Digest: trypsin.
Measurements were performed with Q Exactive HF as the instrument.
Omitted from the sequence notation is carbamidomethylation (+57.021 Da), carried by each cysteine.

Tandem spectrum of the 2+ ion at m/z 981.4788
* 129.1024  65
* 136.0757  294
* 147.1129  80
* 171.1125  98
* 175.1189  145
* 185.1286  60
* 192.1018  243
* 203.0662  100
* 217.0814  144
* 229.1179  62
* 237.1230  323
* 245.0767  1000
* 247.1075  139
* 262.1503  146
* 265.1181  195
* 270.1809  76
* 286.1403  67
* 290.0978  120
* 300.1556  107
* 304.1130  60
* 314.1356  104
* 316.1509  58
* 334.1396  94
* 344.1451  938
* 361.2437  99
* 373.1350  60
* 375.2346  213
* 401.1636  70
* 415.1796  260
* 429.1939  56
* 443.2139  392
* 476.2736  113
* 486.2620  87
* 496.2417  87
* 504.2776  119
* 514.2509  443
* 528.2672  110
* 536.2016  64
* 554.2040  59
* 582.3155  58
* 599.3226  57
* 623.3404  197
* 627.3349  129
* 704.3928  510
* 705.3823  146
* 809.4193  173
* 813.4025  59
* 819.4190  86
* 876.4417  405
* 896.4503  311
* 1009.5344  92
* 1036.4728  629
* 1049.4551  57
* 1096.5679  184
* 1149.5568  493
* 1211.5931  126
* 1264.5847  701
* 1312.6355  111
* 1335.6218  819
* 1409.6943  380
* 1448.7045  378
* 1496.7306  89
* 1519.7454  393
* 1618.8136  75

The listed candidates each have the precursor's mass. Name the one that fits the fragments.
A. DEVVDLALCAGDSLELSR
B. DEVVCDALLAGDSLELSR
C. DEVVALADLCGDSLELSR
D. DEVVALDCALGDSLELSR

C
The matched b and y ions number 12 for A, 12 for B, 20 for C and 16 for D.

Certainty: 0.99
What each peak is: b2+ at 245.0767, b3+ at 344.1451, y12+ at 1335.6218, y11+ at 1264.5847, y9+ at 1036.4728, y6+ at 704.3928, y10+ at 1149.5568, b5+ at 514.2509, y8+ at 876.4417, y14+ at 1519.7454, b4+ at 443.2139, y13+ at 1448.7045, y3+ at 375.2346, y2+ at 262.1503, y1+ at 175.1189, a2+ at 217.0814, b6+ at 627.3349, y4+ at 504.2776, int. LAD at 300.1556, int. DS at 203.0662, int. VA at 171.1125, y4-H2O+ at 486.2620, b5-H2O+ at 496.2417, y7+ at 819.4190, int. VVA at 270.1809, y15+ at 1618.8136, int. EV at 229.1179, int. AL at 185.1286, b8+ at 813.4025, a3+ at 316.1509